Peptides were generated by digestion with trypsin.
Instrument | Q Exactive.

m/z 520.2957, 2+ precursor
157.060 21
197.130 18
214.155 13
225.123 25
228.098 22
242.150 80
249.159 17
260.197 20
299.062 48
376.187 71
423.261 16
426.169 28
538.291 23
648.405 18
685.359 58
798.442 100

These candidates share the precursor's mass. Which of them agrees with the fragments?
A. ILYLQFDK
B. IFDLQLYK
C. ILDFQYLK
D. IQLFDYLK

Candidate D, IQLFDYLK.

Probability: 99%
Ion assignments: {"y2 +LK": 260.197, "y3 +Y": 423.261, "y4 +D": 538.291, "y5 +F": 685.359, "y6 +L": 798.442, "b2 +IQ": 242.150, "b2-17": 225.123, "a2": 214.155, "internal LFD": 376.187, "internal FDY": 426.169}